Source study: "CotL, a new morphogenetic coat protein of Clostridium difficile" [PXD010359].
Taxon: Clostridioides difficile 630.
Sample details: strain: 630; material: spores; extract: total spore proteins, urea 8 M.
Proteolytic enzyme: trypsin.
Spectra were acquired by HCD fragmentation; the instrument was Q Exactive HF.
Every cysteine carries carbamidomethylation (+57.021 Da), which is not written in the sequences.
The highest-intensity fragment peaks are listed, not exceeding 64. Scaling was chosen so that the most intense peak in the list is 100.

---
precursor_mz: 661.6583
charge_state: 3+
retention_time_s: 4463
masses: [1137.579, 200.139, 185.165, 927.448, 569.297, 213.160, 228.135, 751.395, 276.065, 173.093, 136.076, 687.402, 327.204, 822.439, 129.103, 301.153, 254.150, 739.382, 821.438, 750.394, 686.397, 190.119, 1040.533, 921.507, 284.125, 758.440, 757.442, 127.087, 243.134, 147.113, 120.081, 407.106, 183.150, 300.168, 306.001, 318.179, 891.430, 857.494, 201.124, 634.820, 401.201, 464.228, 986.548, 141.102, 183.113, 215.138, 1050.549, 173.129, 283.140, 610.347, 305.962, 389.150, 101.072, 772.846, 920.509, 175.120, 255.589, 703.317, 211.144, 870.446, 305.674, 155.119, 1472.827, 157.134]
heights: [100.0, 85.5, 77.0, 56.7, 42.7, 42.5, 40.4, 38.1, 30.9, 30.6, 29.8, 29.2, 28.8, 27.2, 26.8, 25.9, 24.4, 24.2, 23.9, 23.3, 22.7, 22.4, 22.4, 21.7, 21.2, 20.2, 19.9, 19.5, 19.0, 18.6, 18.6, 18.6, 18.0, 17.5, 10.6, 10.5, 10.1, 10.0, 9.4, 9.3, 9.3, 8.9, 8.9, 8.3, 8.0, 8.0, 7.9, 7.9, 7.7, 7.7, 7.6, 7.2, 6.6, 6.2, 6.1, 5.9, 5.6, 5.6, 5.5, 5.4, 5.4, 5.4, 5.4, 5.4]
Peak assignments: y1 +R = 175.120, y5 = 610.347, y5²⁺ = 305.674, y6 +E = 739.382, y8 +GM = 927.448, y8²⁺ = 464.228, y9 +I = 1040.533, y10 +P = 1137.579, y10²⁺ = 569.297, y11²⁺ +M = 634.820, b2 +VI = 213.160, b3 +N = 327.204, a2 = 185.165, int(ICD) = 389.150, int(CDM) = 407.106
Hits: {"VINICDMPIGMEHNIAR": 0.99}
Formula: C83H139N25O25S3 | Precursor mass error: -0.3 ppm | Matched intensity: 35% | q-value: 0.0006 | Protein match: Maltose-6'-phosphate glucosidase (CD630_08640, Q18A53) | Order taken from the database: V1-I2, I4-D6, G10-M11, H13-A16